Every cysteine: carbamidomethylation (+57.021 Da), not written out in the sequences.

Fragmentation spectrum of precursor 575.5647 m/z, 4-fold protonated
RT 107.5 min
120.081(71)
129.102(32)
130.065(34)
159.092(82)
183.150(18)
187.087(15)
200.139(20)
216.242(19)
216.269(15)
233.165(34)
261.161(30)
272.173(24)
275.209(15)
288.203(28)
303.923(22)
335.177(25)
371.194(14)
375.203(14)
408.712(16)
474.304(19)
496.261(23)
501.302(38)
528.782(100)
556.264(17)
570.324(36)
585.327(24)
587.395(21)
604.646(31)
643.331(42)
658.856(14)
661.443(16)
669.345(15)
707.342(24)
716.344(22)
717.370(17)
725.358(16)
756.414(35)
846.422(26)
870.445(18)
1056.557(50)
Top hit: AKAEGLWNLFLPLETDPEKK
ID confidence: firm
Calculated mass: 2298.2260 Da
Explained intensity: 61%
Bonds covered: 11 of 19
Measured neutral mass: 2298.230 Da
Order not fixed by the main ion series: A1-K2, A3-L6, P12-L13, T15-D16, P17-E18
Fragment ions: 528.782: y9^2 | 159.092: immonium W | 120.081: immonium F | 1056.557: y9 | 501.302: y4 | 570.324: b6 | 756.414: b7 | 233.165: int(LF-28) | 129.102: y1-18 | 261.161: int(LF) | 846.422: y7 | 585.327: y10^2 | 200.139: b2 | 870.445: b8 | 556.264: int(PLETD) | 717.370: y6 | 275.209: y2 | 375.203: int(NLF) | 371.194: int(AEGL) | 658.856: y11^2

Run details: The sample originates from Mus musculus. Recorded for this sample: genotype: wild type; health: healthy. Proteins were proteolysed with trypsin. Which instrument and fragmentation? Q Exactive HF-X and HCD.